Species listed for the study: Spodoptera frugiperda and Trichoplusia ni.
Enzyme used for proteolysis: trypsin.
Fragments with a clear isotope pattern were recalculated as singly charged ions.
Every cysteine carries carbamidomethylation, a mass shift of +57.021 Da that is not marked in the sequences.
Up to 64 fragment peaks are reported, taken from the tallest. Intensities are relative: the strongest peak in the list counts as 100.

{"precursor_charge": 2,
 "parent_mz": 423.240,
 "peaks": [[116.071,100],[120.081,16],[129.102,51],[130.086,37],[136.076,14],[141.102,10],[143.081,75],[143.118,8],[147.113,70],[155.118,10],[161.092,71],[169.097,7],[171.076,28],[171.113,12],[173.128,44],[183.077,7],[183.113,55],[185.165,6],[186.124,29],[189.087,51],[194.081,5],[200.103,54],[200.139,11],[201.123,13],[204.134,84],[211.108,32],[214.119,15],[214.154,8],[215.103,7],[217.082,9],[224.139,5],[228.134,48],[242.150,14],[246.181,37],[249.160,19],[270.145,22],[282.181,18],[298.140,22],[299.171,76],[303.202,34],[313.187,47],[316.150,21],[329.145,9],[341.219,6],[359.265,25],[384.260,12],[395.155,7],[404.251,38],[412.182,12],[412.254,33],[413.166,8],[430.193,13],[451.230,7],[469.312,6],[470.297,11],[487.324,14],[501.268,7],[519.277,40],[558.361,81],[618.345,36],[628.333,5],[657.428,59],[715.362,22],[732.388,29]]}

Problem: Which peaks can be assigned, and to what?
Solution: y(1) (147.113); y(2) (204.134); y(3) (303.202); y(4) (404.251); y(5) (519.277); y(6) (618.345); y(7) (732.388); b(2) (228.134); y(1)-18 (129.102); y(1)-17 (130.086); y(2)-18 (186.124); y(5)-18 (501.268); y(7)-17 (715.362); b(2)-17 (211.108); a(2) (200.139); int VDT-18 (298.140); int VDT (316.150); int NVD (329.145); int NVDT (430.193)

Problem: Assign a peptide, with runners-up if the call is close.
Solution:
1) LNVDTVGK	99%

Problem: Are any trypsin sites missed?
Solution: Missed cleavages: none.

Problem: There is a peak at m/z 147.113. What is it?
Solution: m/z 147.113 is labelled y(1), which refers to the last residue (K), charge 1+.